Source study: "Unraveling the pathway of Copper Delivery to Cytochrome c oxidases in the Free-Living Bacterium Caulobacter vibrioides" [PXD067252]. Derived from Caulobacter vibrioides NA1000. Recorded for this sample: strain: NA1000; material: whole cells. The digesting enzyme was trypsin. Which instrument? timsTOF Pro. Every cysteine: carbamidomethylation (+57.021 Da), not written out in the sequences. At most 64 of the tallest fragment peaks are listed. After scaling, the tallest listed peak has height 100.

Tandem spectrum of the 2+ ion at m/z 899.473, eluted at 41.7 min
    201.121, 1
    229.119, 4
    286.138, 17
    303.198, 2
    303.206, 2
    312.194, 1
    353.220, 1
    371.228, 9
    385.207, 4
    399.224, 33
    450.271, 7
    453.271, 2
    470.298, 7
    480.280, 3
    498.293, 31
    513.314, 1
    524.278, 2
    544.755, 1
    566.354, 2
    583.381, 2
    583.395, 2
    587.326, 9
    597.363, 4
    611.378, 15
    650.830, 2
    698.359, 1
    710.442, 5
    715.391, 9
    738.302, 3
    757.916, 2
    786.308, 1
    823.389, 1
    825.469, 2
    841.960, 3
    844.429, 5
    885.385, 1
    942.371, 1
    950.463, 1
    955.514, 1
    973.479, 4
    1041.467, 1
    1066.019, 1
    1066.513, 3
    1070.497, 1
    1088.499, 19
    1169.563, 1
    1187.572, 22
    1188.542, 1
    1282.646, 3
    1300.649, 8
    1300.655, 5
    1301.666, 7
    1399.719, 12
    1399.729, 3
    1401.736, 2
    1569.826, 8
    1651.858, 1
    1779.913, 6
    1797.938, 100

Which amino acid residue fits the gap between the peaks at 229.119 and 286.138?
A gap of 57.019 fits glycine (G), residue mass 57.021.

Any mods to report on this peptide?
No, nothing to report.

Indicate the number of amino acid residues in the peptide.
Number of residues: 16.

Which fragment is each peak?
p+: 1797.938
b4+: 399.224
b5+: 498.293
y10+: 1187.572
y9+: 1088.499
b3+: 286.138
b6+: 611.378
y12+: 1399.719
y6+: 715.391
a4+: 371.228
y5+: 587.326
y14+: 1569.826
a5+: 470.298
y4+: 450.271
y11+ iso1: 1301.666
y11+: 1300.655
y7+: 844.429
b7+: 710.442
y8+: 973.479
b2+: 229.119
b5-H2O+: 480.280
y15++: 841.960
y11-H2O+: 1282.646
b8+: 825.469
a6+: 583.381
y11++: 650.830
y3+: 303.206
y9-H2O+: 1070.497
y10-H2O+: 1169.563
a2+: 201.121
y9++: 544.755
y6-NH3+: 698.359

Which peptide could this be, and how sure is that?
DLGLVIVDEEQHFGVK
How sure: near certain

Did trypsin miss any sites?
The peptide contains none.